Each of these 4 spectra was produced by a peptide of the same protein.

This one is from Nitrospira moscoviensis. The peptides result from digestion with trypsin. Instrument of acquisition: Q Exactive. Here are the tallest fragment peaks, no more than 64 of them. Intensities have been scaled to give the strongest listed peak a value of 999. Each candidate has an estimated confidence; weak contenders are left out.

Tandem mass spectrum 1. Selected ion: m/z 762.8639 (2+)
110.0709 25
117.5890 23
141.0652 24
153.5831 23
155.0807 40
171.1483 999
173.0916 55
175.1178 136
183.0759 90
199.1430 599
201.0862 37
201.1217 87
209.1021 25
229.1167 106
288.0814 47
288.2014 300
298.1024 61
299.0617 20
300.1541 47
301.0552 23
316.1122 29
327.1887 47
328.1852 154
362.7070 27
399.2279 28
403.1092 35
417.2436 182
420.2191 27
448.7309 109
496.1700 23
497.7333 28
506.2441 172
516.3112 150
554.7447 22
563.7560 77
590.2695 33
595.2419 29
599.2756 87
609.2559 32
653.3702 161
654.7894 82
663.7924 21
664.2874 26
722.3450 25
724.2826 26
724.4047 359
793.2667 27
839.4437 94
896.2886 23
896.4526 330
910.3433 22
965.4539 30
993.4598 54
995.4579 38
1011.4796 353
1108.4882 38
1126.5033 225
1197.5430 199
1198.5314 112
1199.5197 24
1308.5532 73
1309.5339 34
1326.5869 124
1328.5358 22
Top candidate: VVEADN[Deamidated]GDAHVELR (firm)
Peak annotations:
a2	171.1483
b2	199.1430
y6	724.4047
y9	1011.4796
y8	896.4526
y2	288.2014
y10	1126.5033
y11	1197.5430
y3	417.2436
y9^2+	506.2441
y5	653.3702
b3	328.1852
y4	516.3112
y1	175.1178
y12	1326.5869
y8^2+	448.7309
VE internal	229.1167
EA-H2O internal	183.0759
y11^2+	599.2756
VE-CO internal	201.1217
y12-H2O^2+	654.7894
y10^2+	563.7560
EAD-H2O internal	298.1024
EA-CO internal	173.0916
VEA internal	300.1541
DN[Deamidated]G internal	288.0814
b11	1108.4882
EA internal	201.0862
DN[Deamidated]GD internal	403.1092
y11-H2O^2+	590.2695
EAD internal	316.1122
y9-NH3^2+	497.7333
y7^2+	420.2191
AH internal	209.1021
immonium H	110.0709
b11^2+	554.7447
y12^2+	663.7924

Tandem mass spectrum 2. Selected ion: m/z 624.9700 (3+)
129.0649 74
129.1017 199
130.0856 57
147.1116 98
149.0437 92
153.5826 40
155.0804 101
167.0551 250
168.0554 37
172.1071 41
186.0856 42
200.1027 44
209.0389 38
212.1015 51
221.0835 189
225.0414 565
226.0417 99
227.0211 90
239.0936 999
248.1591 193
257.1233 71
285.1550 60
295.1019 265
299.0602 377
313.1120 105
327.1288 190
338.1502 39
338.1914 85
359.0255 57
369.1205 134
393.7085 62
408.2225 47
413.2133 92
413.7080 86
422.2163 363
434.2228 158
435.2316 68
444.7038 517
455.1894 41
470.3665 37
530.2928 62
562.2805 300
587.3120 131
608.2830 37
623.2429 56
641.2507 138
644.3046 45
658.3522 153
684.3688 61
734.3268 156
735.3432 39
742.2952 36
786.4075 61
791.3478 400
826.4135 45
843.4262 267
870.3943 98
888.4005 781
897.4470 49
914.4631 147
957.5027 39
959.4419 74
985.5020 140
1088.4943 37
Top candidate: KAASATGAQGAAPGGN[Deamidated]GAGETK (firm)
Peak annotations:
y10	888.4005
y10^2+	444.7038
y9	791.3478
b10^2+	422.2163
y6	562.2805
b10	843.4262
y1-H2O	129.1017
y2	248.1591
PGGN[Deamidated] internal	327.1288
y4	434.2228
y8	734.3268
b8	658.3522
b11	914.4631
b12	985.5020
b7	587.3120
PG internal	155.0804
y10-H2O	870.3943
y1	147.1116
b10-H2O^2+	413.2133
b10-NH3^2+	413.7080
y11	959.4419
GA internal	129.0649
GAQ internal	257.1233
b9^2+	393.7085
b6	530.2928
b9	786.4075
b7-H2O^2+	285.1550
y1-NH3	130.0856
PGG internal	212.1015
b11-NH3	897.4470
AQ internal	200.1027
QG internal	186.0856
AQ-CO internal	172.1071
PGGN[Deamidated]GA internal	455.1894
a12	957.5027
y14^2+	608.2830

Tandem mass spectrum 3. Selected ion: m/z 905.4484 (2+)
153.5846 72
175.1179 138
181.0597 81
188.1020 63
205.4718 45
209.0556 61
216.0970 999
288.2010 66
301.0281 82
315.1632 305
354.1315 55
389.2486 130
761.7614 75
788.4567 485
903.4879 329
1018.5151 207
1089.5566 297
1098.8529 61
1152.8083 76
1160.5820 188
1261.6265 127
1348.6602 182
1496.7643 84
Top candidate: SQVFSTAADN[Deamidated]QTAVTIR (good)
Peak annotations:
b2	216.0970
y7	788.4567
y8	903.4879
b3	315.1632
y10	1089.5566
y9	1018.5151
y11	1160.5820
y13	1348.6602
y1	175.1179
y3	389.2486
y12	1261.6265
y2	288.2010
a2	188.1020

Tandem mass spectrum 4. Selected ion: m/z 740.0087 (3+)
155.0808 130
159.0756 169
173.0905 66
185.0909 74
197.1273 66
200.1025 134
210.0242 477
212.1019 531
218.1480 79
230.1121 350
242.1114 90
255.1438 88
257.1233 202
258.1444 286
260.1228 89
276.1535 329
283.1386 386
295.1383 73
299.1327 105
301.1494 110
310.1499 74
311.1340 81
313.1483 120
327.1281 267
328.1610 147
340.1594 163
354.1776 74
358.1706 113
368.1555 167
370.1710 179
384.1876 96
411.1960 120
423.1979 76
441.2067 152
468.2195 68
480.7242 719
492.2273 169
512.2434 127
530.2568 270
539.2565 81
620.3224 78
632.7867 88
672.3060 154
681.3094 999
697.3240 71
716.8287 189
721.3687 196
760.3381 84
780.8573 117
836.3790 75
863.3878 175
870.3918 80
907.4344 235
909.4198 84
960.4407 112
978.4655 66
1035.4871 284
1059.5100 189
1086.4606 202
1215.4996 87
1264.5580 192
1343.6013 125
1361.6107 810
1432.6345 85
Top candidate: AASATGAQGAAPGGN[Deamidated]GAGETKTDEK (good)
Peak annotations:
y14^2+	681.3094
y14	1361.6107
b3-H2O	212.1019
b4-H2O	283.1386
b3	230.1121
y2	276.1535
y2-H2O	258.1444
y10	1035.4871
b7	530.2568
PGGN[Deamidated] internal	327.1281
y8	907.4344
GAQ internal	257.1233
y6	721.3687
y13	1264.5580
y15^2+	716.8287
y4	492.2273
AS internal	159.0756
y14-H2O^2+	672.3060
b6-H2O	441.2067
AQGA internal	328.1610
AQ internal	200.1025
PG internal	155.0808
b7-H2O	512.2434
y14-H2O	1343.6013
y17^2+	780.8573
TGAQ internal	358.1706
b4	301.1494
b5-H2O	384.1876
SAT-H2O internal	242.1114
SAT internal	260.1228
y13^2+	632.7867
y15	1432.6345
y5	620.3224
y18-NH3^2+	836.3790
b9-H2O	697.3240
AT internal	173.0905
y9	978.4655

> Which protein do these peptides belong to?
Chaperone protein DnaK (dnaK, A0A0K2GDF1).

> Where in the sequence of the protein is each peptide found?
VVEADNGDAHVELR (93-106), SQVFSTAADNQTAVTIR (418-434), KAASATGAQGAAPGGNGAGETK (600-621), AASATGAQGAAPGGNGAGETKTDEK (601-625).

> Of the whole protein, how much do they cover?
A total of 57 of 639 residues (9%).